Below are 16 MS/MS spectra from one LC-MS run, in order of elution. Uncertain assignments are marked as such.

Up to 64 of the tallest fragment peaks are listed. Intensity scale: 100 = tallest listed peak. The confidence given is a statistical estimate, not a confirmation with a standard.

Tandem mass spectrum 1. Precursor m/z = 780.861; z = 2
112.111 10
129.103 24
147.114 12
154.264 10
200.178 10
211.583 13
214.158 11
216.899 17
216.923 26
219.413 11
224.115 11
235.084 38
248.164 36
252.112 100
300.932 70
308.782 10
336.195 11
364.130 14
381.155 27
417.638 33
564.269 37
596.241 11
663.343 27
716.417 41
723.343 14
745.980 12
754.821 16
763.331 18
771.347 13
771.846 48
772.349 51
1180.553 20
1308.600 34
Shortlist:
#1 NHENTDSVVSNDTK isolated at M+1 (near certain, 99%)
Molecular formula: C61H98N20O28
Annotated peaks: y1 147.11; y2 248.16; y5 564.27; y6 663.34; y12 1308.60; y13++ 723.34; b2 252.11; b3 381.16; y1-H2O 129.10; b2-NH3 235.08; b3-NH3 364.13; a2 224.12; precursor-H2O++ 771.35; precursor-NH3++ 771.85; precursor-NH3++ 13C 772.35

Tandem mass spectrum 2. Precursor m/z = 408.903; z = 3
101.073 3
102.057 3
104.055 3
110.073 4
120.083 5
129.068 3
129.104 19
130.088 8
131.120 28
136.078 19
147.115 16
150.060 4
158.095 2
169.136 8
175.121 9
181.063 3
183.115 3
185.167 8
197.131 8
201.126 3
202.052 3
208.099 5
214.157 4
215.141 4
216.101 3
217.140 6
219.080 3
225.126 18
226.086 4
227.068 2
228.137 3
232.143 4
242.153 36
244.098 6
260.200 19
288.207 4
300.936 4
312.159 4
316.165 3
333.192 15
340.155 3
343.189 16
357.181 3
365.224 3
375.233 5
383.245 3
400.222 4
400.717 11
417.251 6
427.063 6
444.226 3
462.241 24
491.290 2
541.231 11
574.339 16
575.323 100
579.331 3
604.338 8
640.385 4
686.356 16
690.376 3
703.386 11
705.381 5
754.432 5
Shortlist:
#1 LNEINGTVHVK isolated at M+1 (very likely, 85%)
#2 something unlisted (long shot, 15%)
Molecular formula: C53H90N16O17
Annotated peaks: y1 147.12; y3 383.25; y6 640.39; y7 754.43; b2 228.14; b3 357.18; y1-H2O 129.10; y1-NH3 130.09; b3-NH3 340.16; imm(E) 102.06; imm(H) 110.07

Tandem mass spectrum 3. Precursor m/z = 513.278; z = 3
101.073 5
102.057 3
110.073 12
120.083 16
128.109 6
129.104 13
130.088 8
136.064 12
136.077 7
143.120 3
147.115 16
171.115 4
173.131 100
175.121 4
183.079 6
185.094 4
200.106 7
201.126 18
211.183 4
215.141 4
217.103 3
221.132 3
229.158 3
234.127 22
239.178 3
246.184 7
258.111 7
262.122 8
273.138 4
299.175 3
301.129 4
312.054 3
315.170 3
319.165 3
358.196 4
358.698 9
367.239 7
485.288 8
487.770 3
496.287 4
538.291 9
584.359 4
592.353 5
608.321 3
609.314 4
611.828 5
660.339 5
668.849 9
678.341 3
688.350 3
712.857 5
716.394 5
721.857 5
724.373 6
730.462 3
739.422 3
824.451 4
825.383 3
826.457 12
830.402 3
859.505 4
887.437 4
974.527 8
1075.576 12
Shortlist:
#1 SINFTDEEQKVVK isolated at M+1 (near certain, 99%)
Molecular formula: C67H109N17O24
Annotated peaks: y1 147.12; y2 246.18; y3++ 173.13; y6 730.46; y7 859.51; y8 974.53; y8++ 487.77; y9 1075.58; y9++ 538.29; y10++ 611.83; y11++ 668.85; b2 201.13; b3 315.17; y1-H2O 129.10; y1-NH3 130.09; y2-NH3 229.16; y11-NH3++ 660.34; internal-NF-CO 234.13; internal-EQ 258.11; internal-NF 262.12; imm(Q) 101.07; imm(E) 102.06; imm(F) 120.08

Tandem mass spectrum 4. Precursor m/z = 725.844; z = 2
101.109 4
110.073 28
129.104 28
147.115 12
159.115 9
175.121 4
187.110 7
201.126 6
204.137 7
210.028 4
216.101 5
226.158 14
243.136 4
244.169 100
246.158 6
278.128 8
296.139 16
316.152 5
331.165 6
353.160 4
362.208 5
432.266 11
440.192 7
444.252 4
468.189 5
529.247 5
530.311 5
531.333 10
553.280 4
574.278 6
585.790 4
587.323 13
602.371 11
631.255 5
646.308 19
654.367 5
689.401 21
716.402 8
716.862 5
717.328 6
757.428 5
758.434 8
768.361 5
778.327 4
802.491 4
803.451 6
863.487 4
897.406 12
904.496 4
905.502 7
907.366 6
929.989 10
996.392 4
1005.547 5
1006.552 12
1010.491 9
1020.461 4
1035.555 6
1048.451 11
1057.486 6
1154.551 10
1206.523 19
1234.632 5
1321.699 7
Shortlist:
#1 SAHGDYFELADPK isolated at M+1 (near certain, 99%)
Molecular formula: C65H92N16O22
Annotated peaks: y1 147.12; y2 244.17; y10 1154.55; y11++ 646.31; b3 296.14; b4 353.16; b5 468.19; b6 631.26; b7 778.33; b8 907.37; b9 1020.46; b11 1206.52; y1-H2O 129.10; y2-H2O 226.16; b3-H2O 278.13; a5 440.19; imm(K) 101.11; imm(H) 110.07

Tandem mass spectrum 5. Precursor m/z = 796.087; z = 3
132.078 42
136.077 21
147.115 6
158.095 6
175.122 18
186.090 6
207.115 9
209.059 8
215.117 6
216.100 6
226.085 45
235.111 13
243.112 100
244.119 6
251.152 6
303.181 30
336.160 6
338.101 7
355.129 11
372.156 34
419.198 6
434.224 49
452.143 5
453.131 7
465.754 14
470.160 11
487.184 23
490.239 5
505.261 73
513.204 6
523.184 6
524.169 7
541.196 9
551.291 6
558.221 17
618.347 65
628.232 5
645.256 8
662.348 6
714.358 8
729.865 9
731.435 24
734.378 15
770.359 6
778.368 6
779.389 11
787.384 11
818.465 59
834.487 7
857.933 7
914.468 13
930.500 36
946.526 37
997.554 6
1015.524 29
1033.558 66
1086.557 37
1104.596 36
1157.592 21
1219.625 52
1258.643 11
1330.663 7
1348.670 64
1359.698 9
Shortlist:
#1 LHTLLAQGYSQNEPVGNSSLEK isolated at M+1 (toss-up, 55%)
#2 something unlisted (toss-up, 45%)
Annotated peaks: y1 147.12; y7 734.38; y9 930.50; y9++ 465.75; b2 251.15; b8 834.49; b9 997.55; imm(Y) 136.08

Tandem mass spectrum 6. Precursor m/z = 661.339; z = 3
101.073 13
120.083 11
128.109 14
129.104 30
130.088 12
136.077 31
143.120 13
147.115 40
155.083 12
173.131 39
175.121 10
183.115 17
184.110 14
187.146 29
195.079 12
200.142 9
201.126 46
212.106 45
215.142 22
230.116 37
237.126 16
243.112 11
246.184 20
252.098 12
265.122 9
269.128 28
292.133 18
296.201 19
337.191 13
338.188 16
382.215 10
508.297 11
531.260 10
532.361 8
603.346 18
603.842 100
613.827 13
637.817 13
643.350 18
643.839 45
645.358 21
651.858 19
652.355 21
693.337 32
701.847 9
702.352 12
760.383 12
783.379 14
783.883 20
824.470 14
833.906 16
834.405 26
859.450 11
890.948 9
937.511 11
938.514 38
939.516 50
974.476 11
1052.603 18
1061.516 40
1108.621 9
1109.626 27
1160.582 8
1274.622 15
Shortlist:
#1 VTITYQNVSDVDHAVYR isolated at M+2 (near certain, 98%)
Molecular formula: C87H134N24O29
Annotated peaks: y1 175.12; y2 338.19; y4 508.30; y5 645.36; y6 760.38; y7 859.45; y8 974.48; y9 1061.52; y9++ 531.26; y10 1160.58; y11 1274.62; y11++ 637.82; y12++ 701.85; y13++ 783.38; y14++ 833.91; b2 201.13; y12-NH3++ 693.34; b2-H2O 183.12; b3-H2O 296.20; a2 173.13; imm(Q) 101.07; imm(Y) 136.08; y12++ 13C 702.35; y13++ 13C 783.88; y14++ 13C 834.41

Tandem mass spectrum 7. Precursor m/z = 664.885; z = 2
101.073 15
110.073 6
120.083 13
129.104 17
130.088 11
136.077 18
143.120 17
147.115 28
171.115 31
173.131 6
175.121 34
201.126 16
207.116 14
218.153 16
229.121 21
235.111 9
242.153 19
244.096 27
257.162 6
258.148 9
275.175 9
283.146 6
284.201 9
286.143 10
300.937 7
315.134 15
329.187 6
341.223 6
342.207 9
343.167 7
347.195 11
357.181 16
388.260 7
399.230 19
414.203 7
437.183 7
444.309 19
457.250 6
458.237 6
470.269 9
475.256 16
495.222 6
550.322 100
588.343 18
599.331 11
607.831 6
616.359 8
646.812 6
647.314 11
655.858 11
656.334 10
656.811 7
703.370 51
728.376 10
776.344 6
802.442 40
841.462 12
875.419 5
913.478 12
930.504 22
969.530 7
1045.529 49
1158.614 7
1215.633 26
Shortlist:
#1 LDLQLEGDLRR isolated at M+1 (near certain, 99%)
Molecular formula: C56H98N18O19
Annotated peaks: y1 175.12; y3 444.31; y5 616.36; y9++ 550.32; y10++ 607.83; b2 229.12; b3 342.21; b4 470.27; y5-NH3 599.33; y6-NH3 728.38; y7-NH3 841.46; y8-NH3 969.53; a2 201.13; precursor-NH3++ 655.86; internal-GDL 286.14; internal-DLQ 357.18; imm(Q) 101.07

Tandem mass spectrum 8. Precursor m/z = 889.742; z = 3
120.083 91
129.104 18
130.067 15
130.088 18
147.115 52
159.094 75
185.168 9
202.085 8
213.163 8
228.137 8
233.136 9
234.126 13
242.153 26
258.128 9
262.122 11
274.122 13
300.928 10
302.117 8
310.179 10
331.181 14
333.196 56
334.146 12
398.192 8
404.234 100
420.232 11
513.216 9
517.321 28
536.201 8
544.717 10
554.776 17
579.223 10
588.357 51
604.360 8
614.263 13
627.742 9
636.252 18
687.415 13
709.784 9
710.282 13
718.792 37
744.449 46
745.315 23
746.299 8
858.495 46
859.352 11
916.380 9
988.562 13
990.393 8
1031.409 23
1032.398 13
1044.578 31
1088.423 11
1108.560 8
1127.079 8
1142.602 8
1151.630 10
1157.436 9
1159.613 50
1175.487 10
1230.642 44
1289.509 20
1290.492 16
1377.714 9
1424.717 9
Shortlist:
#1 M[Oxidation]IHDTMNGDGSNFADWNGVAIAWK isolated at M+1 (very likely, 95%)
Molecular formula: C116H168N32O37S2
Annotated peaks: y1 147.12; y2 333.20; y3 404.23; y4 517.32; y5 588.36; y7 744.45; y8 858.50; y9 1044.58; y10 1159.61; y11 1230.64; y12 1377.71; b3 398.19; b4 513.22; b5 614.26; b6 745.32; b7 859.35; b8 916.38; b9 1031.41; b10 1088.42; b10++ 544.72; b12 1289.51; b13++ 718.79; b18++ 990.39; y1-H2O 129.10; y1-NH3 130.09; b10-NH3++ 536.20; b11-H2O 1157.44; b11-H2O++ 579.22; b12-H2O++ 636.25; b13-H2O++ 709.78; b13-NH3++ 710.28; a2 233.14; internal-SN 202.09; internal-GVA 228.14; internal-NF-CO 234.13; internal-AW 258.13; internal-NF 262.12; internal-DW-CO 274.12; internal-DW 302.12; internal-FAD 334.15; imm(F) 120.08; imm(W) 159.09

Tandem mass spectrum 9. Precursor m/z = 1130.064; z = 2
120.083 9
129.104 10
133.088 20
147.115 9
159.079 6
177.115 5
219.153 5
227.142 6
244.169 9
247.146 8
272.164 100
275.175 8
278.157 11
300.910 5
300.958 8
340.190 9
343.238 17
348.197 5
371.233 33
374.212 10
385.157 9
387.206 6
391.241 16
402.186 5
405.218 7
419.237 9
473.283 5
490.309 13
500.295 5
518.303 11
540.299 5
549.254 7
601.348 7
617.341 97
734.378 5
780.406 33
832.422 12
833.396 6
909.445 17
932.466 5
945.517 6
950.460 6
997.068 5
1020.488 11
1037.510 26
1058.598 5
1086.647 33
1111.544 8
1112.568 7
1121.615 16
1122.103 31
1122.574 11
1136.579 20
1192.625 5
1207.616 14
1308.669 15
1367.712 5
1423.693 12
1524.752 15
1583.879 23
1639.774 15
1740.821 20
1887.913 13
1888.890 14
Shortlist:
#1 TGIVFTDTDTAVQEYPELMK isolated at M+1 (near certain, 99%)
Molecular formula: C100H156N22O35S
Annotated peaks: y1 147.12; y2 278.16; y3 391.24; y5 617.34; y6 780.41; y7 909.45; y8 1037.51; y9 1136.58; y10 1207.62; y11 1308.67; y12 1423.69; y13 1524.75; y14 1639.77; y15 1740.82; b2 159.08; b3 272.16; b4 371.23; b5 518.30; b7 734.38; b9 950.46; y1-H2O 129.10; y3-NH3 374.21; y8-NH3 1020.49; b5-H2O 500.30; b6-H2O 601.35; a3 244.17; a4 343.24; a5 490.31; internal-VF-CO 219.15; internal-VF 247.15; internal-PEL 340.19; internal-VFT 348.20; imm(F) 120.08

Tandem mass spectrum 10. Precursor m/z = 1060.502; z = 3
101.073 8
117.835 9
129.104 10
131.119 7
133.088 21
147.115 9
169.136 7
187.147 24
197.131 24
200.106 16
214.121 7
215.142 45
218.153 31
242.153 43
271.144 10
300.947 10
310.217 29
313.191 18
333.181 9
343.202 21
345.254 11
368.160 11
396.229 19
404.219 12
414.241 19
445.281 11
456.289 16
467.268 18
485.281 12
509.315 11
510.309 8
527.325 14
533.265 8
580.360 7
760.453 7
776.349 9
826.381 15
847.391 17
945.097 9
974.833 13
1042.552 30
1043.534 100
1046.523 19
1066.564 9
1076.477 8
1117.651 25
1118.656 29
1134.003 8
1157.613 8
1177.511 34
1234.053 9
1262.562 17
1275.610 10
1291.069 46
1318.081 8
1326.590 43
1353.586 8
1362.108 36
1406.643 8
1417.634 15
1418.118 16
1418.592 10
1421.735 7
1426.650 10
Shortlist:
#1 ITIQAAGGLSDDEIEQMMNDAKANEEADAK isolated at M+1 (near certain, 99%)
Molecular formula: C129H212N36O53S2
Annotated peaks: y1 147.12; y2 218.15; y3 333.18; y4 404.22; y5 533.27; y7 776.35; y8 847.39; y10 1046.52; y12 1275.61; y13 1406.64; y19++ 1076.48; y21++ 1177.51; y22++ 1234.05; y23++ 1262.56; y24++ 1291.07; y25++ 1326.59; y26++ 1362.11; b2 215.14; b4 456.29; b5 527.33; y1-H2O 129.10; y25-NH3++ 1318.08; y26-NH3++ 1353.59; y27-NH3++ 1417.63; b2-H2O 197.13; b3-H2O 310.22; b5-H2O 509.32; a2 187.15; internal-QA 200.11; internal-IQ 242.15; internal-QAA 271.14; internal-IQA 313.19; internal-TIQ 343.20; internal-TIQA 414.24; imm(Q) 101.07

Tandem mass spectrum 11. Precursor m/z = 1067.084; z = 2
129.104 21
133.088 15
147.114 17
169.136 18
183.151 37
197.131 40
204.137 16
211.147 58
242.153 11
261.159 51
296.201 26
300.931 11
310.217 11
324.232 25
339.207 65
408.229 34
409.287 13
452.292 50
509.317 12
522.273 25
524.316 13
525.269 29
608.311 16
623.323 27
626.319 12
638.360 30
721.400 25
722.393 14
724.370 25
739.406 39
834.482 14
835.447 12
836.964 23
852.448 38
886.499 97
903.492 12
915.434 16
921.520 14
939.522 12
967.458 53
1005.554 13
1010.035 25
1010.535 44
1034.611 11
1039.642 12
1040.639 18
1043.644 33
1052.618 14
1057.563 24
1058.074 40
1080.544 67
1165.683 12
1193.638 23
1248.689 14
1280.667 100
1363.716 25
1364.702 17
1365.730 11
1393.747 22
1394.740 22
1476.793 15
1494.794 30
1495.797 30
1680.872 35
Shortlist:
#1 LPLQGETISIIDQTTNFGGK isolated at M+1 (near certain, 99%)
Molecular formula: C94H154N24O32
Annotated peaks: y1 147.11; y2 204.14; y3 261.16; y4 408.23; y5 522.27; y6 623.32; y7 724.37; y9 967.46; y10 1080.54; y11 1193.64; y12 1280.67; y13 1393.75; y14 1494.79; y16 1680.87; y19++ 1010.04; b2 211.15; b3 324.23; b4 452.29; b5 509.32; b6 638.36; b7 739.41; b9 939.52; b10 1052.62; b11 1165.68; y1-H2O 129.10; y14-H2O 1476.79; b7-H2O 721.40; b8-H2O 834.48; b9-H2O 921.52; b10-H2O 1034.61; a2 183.15; precursor-H2O++ 1057.56; precursor-NH3++ 1058.07; internal-LQ 242.15; internal-PLQ 339.21; internal-PLQGE 525.27; internal-PLQGET 626.32; y19++ 13C 1010.54; y13 13C 1394.74; y14 13C 1495.80

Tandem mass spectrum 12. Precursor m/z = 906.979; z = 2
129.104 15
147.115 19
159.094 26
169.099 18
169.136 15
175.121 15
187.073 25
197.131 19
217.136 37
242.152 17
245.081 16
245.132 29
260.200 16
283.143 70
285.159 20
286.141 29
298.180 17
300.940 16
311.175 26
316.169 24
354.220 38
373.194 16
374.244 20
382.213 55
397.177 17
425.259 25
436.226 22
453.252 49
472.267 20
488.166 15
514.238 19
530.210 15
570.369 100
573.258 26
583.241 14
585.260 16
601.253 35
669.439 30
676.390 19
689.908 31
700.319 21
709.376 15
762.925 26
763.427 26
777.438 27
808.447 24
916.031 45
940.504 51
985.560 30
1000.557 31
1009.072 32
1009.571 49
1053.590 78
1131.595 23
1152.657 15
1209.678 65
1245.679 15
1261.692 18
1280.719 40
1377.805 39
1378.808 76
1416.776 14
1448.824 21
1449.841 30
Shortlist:
#1 EGTPFAGVLYTGVMLTR isolated at M+1 (near certain, 99%)
Molecular formula: C82H130N20O24S
Annotated peaks: y1 175.12; y6 676.39; y7 777.44; y8 940.50; y9 1053.59; y10 1152.66; y11 1209.68; y12 1280.72; y14++ 762.93; b2 187.07; b5-H2O 514.24; internal-PFA 316.17; internal-PFAG 373.19; y14++ 13C 763.43

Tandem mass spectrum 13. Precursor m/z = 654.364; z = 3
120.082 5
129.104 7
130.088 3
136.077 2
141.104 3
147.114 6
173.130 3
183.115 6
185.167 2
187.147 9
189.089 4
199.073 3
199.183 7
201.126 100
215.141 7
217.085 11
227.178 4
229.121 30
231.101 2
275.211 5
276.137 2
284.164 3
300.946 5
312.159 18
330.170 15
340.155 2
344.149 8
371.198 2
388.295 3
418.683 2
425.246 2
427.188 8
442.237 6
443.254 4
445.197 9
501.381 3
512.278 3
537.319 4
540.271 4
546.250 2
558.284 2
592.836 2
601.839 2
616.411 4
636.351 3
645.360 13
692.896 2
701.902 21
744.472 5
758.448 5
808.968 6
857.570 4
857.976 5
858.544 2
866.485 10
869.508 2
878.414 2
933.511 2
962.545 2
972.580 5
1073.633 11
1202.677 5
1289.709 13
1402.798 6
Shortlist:
#1 DLDTILSETDIQDLLKK isolated at M+1 (near certain, 99%)
Molecular formula: C85H146N20O32
Annotated peaks: y1 147.11; y2 275.21; y3 388.30; y4 501.38; y5 616.41; y6 744.47; y8 972.58; y9 1073.63; y9++ 537.32; y10 1202.68; y10++ 601.84; y11 1289.71; y11++ 645.36; y12 1402.80; y12++ 701.90; y13++ 758.45; y14++ 808.97; y15++ 866.49; b2 229.12; b3 344.15; b4 445.20; b5 558.28; y1-H2O 129.10; y1-NH3 130.09; y10-H2O++ 592.84; y11-H2O++ 636.35; y12-H2O++ 692.90; y15-NH3++ 857.98; b4-H2O 427.19; b5-H2O 540.27; a2 201.13; internal-TI-CO 187.15; internal-DT-CO 189.09; internal-DT-H2O 199.07; internal-IL-CO 199.18; internal-TI 215.14; internal-DT 217.09; internal-IL 227.18; internal-ET 231.10; internal-LDT-H2O 312.16; internal-LDT 330.17; internal-LDTI 443.25

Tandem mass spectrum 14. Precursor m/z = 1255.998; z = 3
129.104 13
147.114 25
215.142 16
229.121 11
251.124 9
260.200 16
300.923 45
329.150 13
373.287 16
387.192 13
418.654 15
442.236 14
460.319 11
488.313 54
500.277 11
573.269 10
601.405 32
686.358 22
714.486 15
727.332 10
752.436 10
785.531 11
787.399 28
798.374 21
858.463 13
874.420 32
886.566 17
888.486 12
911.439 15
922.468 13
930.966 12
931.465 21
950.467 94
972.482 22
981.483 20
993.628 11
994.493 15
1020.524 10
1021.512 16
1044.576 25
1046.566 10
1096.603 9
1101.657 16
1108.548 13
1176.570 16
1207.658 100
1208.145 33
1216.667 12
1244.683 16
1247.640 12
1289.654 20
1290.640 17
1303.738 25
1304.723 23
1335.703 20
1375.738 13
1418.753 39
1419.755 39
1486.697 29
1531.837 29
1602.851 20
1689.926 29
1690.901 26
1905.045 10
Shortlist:
#1 ADRTELTYPELSGENAITISALDSDSQTALIDLIK isolated at M+2 (near certain, 99%)
Molecular formula: C162H267N41O61
Annotated peaks: y1 147.11; y2 260.20; y3 373.29; y4 488.31; y5 601.41; y6 714.49; y7 785.53; y8 886.57; y10 1101.66; y11 1216.67; y12 1303.74; y13 1418.75; y14 1531.84; y15 1602.85; y16 1689.93; y20++ 1044.58; b5 573.27; b6 686.36; b7 787.40; b8 950.47; b10 1176.57; b11 1289.65; b16++ 874.42; b17++ 930.97; b18++ 981.48; y1-H2O 129.10; b18-H2O++ 972.48; b21-NH3++ 1108.55; a8 922.47; internal-LT 215.14; internal-LD 229.12; internal-ELSG 387.19; b17++ 13C 931.47; y13 13C 1419.76

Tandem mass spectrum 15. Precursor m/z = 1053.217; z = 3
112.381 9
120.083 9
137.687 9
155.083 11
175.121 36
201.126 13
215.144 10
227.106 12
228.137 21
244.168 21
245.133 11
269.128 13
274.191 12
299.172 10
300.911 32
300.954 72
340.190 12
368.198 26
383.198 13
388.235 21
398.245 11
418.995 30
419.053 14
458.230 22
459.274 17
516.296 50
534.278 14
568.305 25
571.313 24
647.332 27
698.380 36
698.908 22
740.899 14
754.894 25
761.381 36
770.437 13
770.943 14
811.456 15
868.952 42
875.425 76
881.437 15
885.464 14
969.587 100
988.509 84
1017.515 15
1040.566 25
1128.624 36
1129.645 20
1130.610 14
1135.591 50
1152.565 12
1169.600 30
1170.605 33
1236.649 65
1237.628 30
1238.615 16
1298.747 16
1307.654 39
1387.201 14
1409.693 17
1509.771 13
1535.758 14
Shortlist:
#1 GQTVIENAAREPEIIDIATFLNNMGANVR isolated at M+1 (very likely, 95%)
Molecular formula: C135H222N40O45S
Annotated peaks: y1 175.12; y2 274.19; y3 388.24; y4 459.27; y5 516.30; y6 647.33; y7 761.38; y8 875.43; y9 988.51; y10 1135.59; y11 1236.65; y12 1307.65; y14 1535.76; b10 1040.57; b11 1169.60; b14++ 754.89; b16++ 868.95; b3-H2O 269.13; b4-H2O 368.20; b11-NH3 1152.57; internal-PEI 340.19; internal-PEIID 568.31; imm(F) 120.08; b11 13C 1170.61

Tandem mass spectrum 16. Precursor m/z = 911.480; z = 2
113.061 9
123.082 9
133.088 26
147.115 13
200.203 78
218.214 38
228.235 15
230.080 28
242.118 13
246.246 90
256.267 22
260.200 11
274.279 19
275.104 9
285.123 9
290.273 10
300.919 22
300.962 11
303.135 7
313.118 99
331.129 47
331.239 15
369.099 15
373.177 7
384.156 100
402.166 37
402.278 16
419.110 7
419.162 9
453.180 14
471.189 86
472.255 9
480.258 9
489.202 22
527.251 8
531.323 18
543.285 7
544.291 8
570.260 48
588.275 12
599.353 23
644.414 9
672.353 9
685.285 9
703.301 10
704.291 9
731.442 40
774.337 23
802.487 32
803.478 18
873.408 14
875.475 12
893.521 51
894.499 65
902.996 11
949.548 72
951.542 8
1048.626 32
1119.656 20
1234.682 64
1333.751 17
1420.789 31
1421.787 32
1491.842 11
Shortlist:
#1 [Carbamyl]-DATASVDAVFASIEAALK (very likely, 90%)
Molecular formula: C79H128N20O29
Annotated peaks: y1 147.12; y2 260.20; y3 331.24; y4 402.28; y5 531.32; y6 644.41; y7 731.44; y8 802.49; y9 949.55; y10 1048.63; y11 1119.66; y12 1234.68; y13 1333.75; y14 1420.79; y15 1491.84; b2 230.08; b3 331.13; b4 402.17; b5 489.20; b6 588.28; b7 703.30; b8 774.34; b9 873.41; b3-H2O 313.12; b4-H2O 384.16; b5-H2O 471.19; b6-H2O 570.26; b7-H2O 685.29; a3 303.14; internal-ASVD 373.18; y14 13C 1421.79

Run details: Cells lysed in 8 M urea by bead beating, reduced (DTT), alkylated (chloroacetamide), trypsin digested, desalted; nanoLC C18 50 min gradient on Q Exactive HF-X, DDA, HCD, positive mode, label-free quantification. Sample details: material: bacterial cells; medium: meat simulation medium; time: exponential growth phase. The proteins had been digested by trypsin. Run on Q Exactive HF-X, fragmented with HCD.